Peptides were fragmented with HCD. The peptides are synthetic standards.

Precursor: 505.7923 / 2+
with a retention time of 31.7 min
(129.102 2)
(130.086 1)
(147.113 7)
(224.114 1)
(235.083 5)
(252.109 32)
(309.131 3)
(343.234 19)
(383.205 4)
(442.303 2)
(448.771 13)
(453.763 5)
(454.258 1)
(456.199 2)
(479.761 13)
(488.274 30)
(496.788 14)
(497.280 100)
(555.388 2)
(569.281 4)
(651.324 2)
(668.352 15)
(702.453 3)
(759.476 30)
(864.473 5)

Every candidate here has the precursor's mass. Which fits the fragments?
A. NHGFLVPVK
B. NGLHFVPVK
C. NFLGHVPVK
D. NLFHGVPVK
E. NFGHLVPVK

Result: A, NHGFLVPVK.

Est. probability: 99%
Fragment ions:
129.102,y1-H2O
130.086,y1-NH3
147.113,y1
224.114,a2
235.083,b2-NH3
252.109,b2
309.131,b3
343.234,y3
383.205,b7^2
442.303,y4
448.771,y8^2
456.199,b4
496.788,parent-H2O^2
497.280,parent-NH3^2
555.388,y5
569.281,b5
651.324,b6-NH3
668.352,b6
702.453,y6
759.476,y7
864.473,b8